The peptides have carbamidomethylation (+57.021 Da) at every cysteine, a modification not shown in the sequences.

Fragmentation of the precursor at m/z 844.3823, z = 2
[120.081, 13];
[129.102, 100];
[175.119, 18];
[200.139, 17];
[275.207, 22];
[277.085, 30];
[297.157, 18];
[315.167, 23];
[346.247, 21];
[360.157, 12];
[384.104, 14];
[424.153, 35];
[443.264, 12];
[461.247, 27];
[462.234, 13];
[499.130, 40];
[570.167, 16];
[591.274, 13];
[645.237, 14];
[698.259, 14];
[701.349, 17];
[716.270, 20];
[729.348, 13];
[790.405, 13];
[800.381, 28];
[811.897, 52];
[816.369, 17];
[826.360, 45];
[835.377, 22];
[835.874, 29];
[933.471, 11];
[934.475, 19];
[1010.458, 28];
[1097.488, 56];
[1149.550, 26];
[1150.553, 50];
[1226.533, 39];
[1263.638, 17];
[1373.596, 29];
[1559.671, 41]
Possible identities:
* KGEFESGM(+31.99)SLEGQTR 90%
PTMs: dioxidation on M8 | Elemental formula: C68H110N20O28S | Monoisotopic mass: 1686.7519 Da | Mass error: -1.1 ppm | Matched intensity: 37% | Neutral mass: 1686.750 Da | Order not fixed by the main ion series: G2-E3, G7-M8, S9-E11, G12-T14
Matched peaks: {"120.081": "imm F", "175.119": "y1", "297.157": "b3-H2O", "315.167": "b3", "461.247": "y4", "462.234": "b4", "591.274": "b5", "790.405": "y7", "835.377": "parent-H2O²⁺", "835.874": "parent-NH3²⁺", "1010.458": "y9", "1097.488": "y10", "1226.533": "y11", "1373.596": "y12", "1559.671": "y14"}

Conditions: Recorded for this sample: organism: Metallosphaera javensis; material: whole cells; treatment: none (host monoculture). Digestion: trypsin. These are HCD spectra acquired on Orbitrap Exploris 480.